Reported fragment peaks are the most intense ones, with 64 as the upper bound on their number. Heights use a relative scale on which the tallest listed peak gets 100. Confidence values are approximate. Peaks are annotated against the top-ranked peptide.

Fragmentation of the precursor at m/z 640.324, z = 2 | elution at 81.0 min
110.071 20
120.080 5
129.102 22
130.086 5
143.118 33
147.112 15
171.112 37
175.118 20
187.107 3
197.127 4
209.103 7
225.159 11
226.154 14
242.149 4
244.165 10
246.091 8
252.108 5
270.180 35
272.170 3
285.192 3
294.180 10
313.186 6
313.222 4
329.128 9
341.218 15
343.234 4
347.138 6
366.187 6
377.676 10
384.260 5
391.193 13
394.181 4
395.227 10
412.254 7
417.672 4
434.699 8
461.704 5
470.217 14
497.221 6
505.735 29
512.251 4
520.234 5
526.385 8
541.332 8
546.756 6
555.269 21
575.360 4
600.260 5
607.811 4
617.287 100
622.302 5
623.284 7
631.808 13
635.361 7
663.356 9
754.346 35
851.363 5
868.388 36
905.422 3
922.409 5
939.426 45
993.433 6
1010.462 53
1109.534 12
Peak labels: 175.12 (y1), 391.19 (y3), 520.23 (y4), 617.29 (y5), 754.35 (y6), 377.68 (y6²⁺), 868.39 (y7), 434.70 (y7²⁺), 939.43 (y8), 470.22 (y8²⁺), 1010.46 (y9), 505.74 (y9²⁺), 1109.53 (y10), 555.27 (y10²⁺), 171.11 (b2), 270.18 (b3), 341.22 (b4), 412.25 (b5), 663.36 (b7), 600.26 (y5-NH3), 851.36 (y7-NH3), 461.70 (y8-NH3²⁺), 993.43 (y9-NH3), 497.22 (y9-NH3²⁺), 546.76 (y10-NH3²⁺), 143.12 (a2), 313.22 (a4), 384.26 (a5), 635.36 (a7), 631.81 (prec-NH3²⁺), 242.15 (internal VAA), 252.11 (internal NH), 394.18 (internal AANH), 110.07 (immonium H)
ID: GLVAANHPESER (99%)
PTMs: none | Formula: C53H86N18O19 | Calculated mass: 1278.6317 Da | Explained intensity: 75% | Cleavages seen: 9 of 11 | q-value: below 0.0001 | Order not fixed by the main ion series: G1-L2, S10-E11

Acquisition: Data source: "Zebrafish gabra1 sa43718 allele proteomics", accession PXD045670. Source organism: Danio rerio. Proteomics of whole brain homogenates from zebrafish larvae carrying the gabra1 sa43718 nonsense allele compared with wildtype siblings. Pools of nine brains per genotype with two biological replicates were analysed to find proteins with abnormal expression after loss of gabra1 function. The digest was prepared with trypsin. Tandem mass spectra were obtained on Q Exactive.